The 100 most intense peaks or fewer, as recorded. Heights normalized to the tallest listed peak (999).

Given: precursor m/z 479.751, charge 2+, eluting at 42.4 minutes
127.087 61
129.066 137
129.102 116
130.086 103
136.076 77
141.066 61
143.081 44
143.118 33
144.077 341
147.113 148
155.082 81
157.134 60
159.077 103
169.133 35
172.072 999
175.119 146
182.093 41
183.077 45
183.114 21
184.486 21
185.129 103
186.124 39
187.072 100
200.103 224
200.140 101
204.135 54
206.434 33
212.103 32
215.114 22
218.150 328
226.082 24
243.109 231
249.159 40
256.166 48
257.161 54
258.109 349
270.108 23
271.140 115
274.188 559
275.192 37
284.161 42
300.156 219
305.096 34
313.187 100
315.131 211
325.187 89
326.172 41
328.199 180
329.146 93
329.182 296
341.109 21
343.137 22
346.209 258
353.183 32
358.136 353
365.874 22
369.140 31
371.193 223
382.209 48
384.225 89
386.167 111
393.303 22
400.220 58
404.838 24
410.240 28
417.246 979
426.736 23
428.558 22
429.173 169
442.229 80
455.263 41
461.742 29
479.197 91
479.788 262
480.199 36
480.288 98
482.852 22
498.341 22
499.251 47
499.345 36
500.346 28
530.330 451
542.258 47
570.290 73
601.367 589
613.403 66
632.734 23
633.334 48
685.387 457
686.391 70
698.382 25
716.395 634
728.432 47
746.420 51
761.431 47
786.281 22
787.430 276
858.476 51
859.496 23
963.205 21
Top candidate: [+43.0058]-GAADAIAQAK
Chance of being right: 99%
Other contenders: nothing close
Formula: C39H67N13O15 | Matched intensity: 67% | From protein: Dihydropyrimidinase-related protein 4 (DPYSL4, O14531) | Residues: 259-268 | Species: Homo sapiens
Peaks accounted for: y1-H2O 129.102, y1-NH3 130.086, internal AA 143.081, a2 144.077, y1 147.113, internal AI-CO 157.134, internal AD-CO 159.077, b2 172.072, internal AI 185.129, internal AD 187.072, internal AQ 200.103, y2-H2O 200.140, a3 215.114, y2 218.150, b3 243.109, internal AIA 256.166, internal AAD 258.109, internal AQA 271.140, internal DAI 300.156, internal IAQ 313.187, y3-H2O 328.199, internal AADA 329.146, y3-NH3 329.182, y3 346.209, b4 358.136, internal ADAI 371.193, internal AIAQ 384.225, y4-NH3 400.220, y4 417.246, b5 429.173, y5 530.330, b6 542.258, y6 601.367, y7-H2O 698.382, y7 716.395, y8 787.430, y9 858.476

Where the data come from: The sample was taken from Homo sapiens. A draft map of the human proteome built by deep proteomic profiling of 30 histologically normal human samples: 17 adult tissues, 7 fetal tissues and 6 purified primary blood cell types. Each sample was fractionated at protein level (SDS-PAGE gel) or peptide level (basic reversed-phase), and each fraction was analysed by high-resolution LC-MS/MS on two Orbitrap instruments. Sample conditions: clinical group: histologically normal; time: fetal; material: brain; extract: basic reversed-phase peptide fractionation; method: basic reversed-phase fractionation, LTQ Orbitrap Elite; fraction: 08. Protease for the digest: trypsin. Fragmentation method: HCD.